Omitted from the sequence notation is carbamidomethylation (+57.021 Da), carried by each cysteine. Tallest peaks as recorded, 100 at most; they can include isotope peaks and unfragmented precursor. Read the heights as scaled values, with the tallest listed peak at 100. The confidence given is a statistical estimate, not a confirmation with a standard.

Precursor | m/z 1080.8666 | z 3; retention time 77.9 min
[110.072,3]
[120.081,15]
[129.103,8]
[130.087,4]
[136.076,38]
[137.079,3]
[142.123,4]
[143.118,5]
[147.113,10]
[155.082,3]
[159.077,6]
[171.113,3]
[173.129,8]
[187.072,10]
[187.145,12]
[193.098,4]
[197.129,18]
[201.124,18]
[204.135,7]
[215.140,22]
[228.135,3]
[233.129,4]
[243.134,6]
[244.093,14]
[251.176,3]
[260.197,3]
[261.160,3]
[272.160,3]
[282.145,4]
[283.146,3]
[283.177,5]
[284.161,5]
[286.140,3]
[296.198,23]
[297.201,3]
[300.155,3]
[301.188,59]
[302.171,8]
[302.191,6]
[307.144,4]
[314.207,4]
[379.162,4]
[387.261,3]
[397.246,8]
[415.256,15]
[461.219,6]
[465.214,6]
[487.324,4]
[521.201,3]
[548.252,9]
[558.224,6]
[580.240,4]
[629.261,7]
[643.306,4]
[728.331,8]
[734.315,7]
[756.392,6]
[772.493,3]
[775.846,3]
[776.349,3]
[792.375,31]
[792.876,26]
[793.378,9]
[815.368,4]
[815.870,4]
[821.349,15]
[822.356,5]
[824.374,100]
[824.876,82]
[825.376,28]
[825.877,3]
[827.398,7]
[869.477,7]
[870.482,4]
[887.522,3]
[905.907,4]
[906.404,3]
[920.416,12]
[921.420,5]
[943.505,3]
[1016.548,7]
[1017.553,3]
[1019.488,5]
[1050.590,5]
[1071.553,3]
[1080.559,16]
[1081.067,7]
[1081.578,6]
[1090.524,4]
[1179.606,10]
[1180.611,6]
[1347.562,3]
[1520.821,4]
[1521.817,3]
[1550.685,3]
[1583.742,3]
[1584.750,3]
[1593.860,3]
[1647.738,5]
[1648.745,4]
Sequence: ITVTPSSK[GG]ELLFYPPSM[Oxidation]EAVVSGESCPGK - confident
Modified residues: a diglycine remnant of ubiquitin on K8 and oxidation on M17
Calculated mass: 3239.5730 Da
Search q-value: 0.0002
Observed mass: 3239.578 Da
Interpreted peaks: 824.374 is y16^2, 824.876 is y16^2 isotope, 301.188 is y3, 136.076 is Imm-Y, 792.375 is y16-CH4SO^2, 825.376 is y16^2 2nd isotope, 792.876 is y16-CH4SO^2 isotope, 296.198 is b3-H2O, 215.140 is b2, 197.129 is b2-H2O, 201.124 is internal TV, 415.256 is b4, 120.081 is Imm-F, 821.349 is y8, 920.416 is y9, 187.145 is a2, 147.113 is y1, 187.072 is internal GE, 548.252 is y5, 793.378 is y16-CH4SO^2 2nd isotope, 129.103 is y1-H2O, 173.129 is internal TV-CO, 302.171 is internal TVT, 397.246 is b4-H2O, 734.315 is y7, 629.261 is internal PPSM[Oxidation]EA, 204.135 is y2, 243.134 is internal EL, 302.191 is y3 isotope, 461.219 is y4, 558.224 is internal PPSM[Oxidation]E, 756.392 is internal PSSK[GG]EL, 159.077 is internal GE-CO, 1647.738 is y16, 822.356 is y8 isotope, 283.177 is y3-H2O, 921.420 is y9 isotope, 143.118 is internal AV-CO, 1019.488 is y10, 284.161 is y3-NH3, 815.870 is y16-H2O^2 isotope, 815.368 is y16-H2O^2, 282.145 is internal PPS, 1648.745 is y16 isotope, 130.087 is y1-NH3, 314.207 is b3, 1090.524 is y11, 905.907 is y17^2, 643.306 is internal PSSK[GG]E, 171.113 is internal AV, 297.201 is b3-H2O isotope, 387.261 is a4, 906.404 is y17^2 isotope, 1583.742 is y16-CH4SO, 261.160 is internal LF, 155.082 is internal PG, 300.155 is internal EAV, 137.079 is Imm-Y isotope, 825.877 is y16^2 3rd isotope, 775.846 is y15^2, 776.349 is y15^2 isotope, 1550.685 is y15, 286.140 is internal TPS, 1593.860 is b13, 1584.750 is y16-CH4SO isotope

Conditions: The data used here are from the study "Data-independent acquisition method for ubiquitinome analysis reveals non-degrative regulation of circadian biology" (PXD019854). This sample is of Homo sapiens origin. Lysis in SDC buffer, reduction/alkylation, trypsin/LysC digestion; basic reversed-phase fractionation into 96 fractions concatenated into pools; K-ε-GG antibody diGly enrichment; nanoLC (50 cm C18) on Q Exactive HF-X, DDA Top12 HCD for library. Sample details: strain: U2OS; material: cells; treatment: MG132 (proteasome inhibitor); dose: 10 µM; time: 4 h; medium: DMEM with 10% fetal bovine serum; extract: diGly (K-ε-GG) antibody enrichment; fraction: pool P1. Protease used: trypsin. Frag. method: HCD.